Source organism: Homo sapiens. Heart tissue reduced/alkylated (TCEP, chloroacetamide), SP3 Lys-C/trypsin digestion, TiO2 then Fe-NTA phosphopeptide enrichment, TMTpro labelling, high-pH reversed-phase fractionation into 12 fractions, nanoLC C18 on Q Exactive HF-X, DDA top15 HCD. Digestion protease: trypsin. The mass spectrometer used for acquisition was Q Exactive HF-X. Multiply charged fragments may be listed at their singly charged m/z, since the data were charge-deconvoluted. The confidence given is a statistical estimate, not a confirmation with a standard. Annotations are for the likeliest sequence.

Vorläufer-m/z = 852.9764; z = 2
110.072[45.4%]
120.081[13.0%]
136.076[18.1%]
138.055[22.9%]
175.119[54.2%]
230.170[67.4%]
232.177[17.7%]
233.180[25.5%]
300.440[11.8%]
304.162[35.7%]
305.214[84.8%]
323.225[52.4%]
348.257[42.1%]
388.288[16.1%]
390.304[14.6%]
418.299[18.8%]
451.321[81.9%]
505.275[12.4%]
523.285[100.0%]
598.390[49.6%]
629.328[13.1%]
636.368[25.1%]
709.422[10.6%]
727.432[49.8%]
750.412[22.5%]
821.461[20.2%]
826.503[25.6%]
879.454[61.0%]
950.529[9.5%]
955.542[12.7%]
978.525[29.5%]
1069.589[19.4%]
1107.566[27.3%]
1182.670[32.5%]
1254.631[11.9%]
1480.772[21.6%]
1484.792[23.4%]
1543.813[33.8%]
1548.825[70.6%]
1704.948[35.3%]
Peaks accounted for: b(1) at 523.285 | tag ion at 305.214 | y(1) at 451.321 | b(4) at 879.454 | y(3) at 727.432 | y(2) at 598.390 | parent at 1704.948 | y(7) at 1182.670 | b(5) at 978.525 | b(6) at 1107.566 | y(4) at 826.503 | b(2) at 636.368 | b(3) at 750.412 | y(6) at 1069.589 | imm F at 120.081 | y(5) at 955.542 | b(7) at 1254.631 | y(3)-H2O at 709.422 | a(5) at 950.529
Match: (+304.21)-W(+31.99)LNEVEFK(+304.21) (good)
Elemental formula: C67[13C]14H123N13[15N]4O22
Taxon: Homo sapiens
Observed mass: 1703.938 Da